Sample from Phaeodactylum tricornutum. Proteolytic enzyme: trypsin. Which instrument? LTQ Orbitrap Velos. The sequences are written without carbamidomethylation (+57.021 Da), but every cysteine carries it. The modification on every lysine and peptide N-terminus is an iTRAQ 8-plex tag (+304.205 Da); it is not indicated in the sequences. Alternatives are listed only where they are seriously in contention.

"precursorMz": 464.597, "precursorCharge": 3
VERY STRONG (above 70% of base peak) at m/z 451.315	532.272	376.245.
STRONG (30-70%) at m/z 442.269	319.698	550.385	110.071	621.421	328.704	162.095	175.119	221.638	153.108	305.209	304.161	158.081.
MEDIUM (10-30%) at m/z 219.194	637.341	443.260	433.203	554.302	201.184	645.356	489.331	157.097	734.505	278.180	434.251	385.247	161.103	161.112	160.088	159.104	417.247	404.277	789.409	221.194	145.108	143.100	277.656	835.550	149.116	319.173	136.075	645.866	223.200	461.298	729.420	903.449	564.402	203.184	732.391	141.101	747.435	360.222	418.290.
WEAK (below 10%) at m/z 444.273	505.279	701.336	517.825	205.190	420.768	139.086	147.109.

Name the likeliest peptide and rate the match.
1. ALNGSIVEER [very high]

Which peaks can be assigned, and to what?
532.272: y4+ | 376.245: b1+ | 175.119: y1+ | 304.161: y2+ | 433.203: y3+ | 645.356: y5+ | 489.331: b2+ | 789.409: y7+ | 729.420: b5-H2O+ | 903.449: y8+ | 732.391: y6+ | 747.435: b5+